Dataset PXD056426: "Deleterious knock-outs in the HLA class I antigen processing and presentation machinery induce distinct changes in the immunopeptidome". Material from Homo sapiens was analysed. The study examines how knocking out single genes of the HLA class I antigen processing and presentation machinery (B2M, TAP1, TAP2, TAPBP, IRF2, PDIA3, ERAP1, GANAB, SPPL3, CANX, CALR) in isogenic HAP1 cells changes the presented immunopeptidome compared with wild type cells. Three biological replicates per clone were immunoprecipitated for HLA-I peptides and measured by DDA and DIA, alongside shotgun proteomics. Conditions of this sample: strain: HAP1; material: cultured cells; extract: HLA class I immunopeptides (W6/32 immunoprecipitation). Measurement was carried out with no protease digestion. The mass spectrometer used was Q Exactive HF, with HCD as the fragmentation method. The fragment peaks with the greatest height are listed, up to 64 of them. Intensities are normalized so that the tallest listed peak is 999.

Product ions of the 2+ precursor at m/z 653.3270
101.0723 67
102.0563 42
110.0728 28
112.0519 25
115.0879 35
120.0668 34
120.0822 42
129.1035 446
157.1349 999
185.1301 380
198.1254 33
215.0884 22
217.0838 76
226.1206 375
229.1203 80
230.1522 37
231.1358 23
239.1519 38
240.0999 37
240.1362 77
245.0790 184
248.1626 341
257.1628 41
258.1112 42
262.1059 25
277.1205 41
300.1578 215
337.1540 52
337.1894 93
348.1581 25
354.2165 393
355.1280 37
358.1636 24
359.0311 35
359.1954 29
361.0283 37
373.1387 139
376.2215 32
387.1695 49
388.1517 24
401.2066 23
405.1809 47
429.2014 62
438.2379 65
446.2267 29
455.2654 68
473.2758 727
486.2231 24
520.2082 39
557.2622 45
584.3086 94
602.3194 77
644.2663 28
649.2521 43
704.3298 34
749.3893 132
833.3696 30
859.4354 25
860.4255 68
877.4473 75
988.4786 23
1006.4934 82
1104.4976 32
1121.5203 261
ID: ALDEQFEPQKT
Reliability: 99%
Alternatives: nothing close
PTMs: none; Monoisotopic mass: 1304.6248 Da; Intensity explained: 84%; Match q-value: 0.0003; Organism: Homo sapiens; Order taken from the database: A1-L2
Ions assigned:
101.0723 67 imm Q
102.0563 42 y1-18
110.0728 28 ?
112.0519 25 ?
115.0879 35 ?
120.0668 34 y1
120.0822 42 imm F
129.1035 446 ?
157.1349 999 a2
185.1301 380 b2
198.1254 33 int. PQ-28
215.0884 22 ?
217.0838 76 int. DE-28
226.1206 375 int. PQ
229.1203 80 int. LD
230.1522 37 y2-18
231.1358 23 y2-17
239.1519 38 ?
240.0999 37 int. EQ-18
240.1362 77 ?
245.0790 184 int. DE
248.1626 341 y2
257.1628 41 int. QK
258.1112 42 int. EQ
262.1059 25 ?
277.1205 41 int. FE
300.1578 215 b3
337.1540 52 ?
337.1894 93 ?
348.1581 25 ?
354.2165 393 int. PQK
355.1280 37 int. DEQ-18
358.1636 24 int. LDE
359.0311 35 ?
359.1954 29 y3-17
361.0283 37 ?
373.1387 139 int. DEQ
376.2215 32 y3
387.1695 49 int. EQF-18
388.1517 24 ?
401.2066 23 a4
405.1809 47 int. EQF
429.2014 62 b4
438.2379 65 ?
446.2267 29 ?
455.2654 68 y4-18
473.2758 727 y4
486.2231 24 int. LDEQ
520.2082 39 int. DEQF
557.2622 45 b5
584.3086 94 y5-18
602.3194 77 y5
644.2663 28 ?
649.2521 43 ?
704.3298 34 b6
749.3893 132 y6
833.3696 30 b7
859.4354 25 y7-18
860.4255 68 y7-17
877.4473 75 y7
988.4786 23 y8-18
1006.4934 82 y8
1104.4976 32 y9-17
1121.5203 261 y9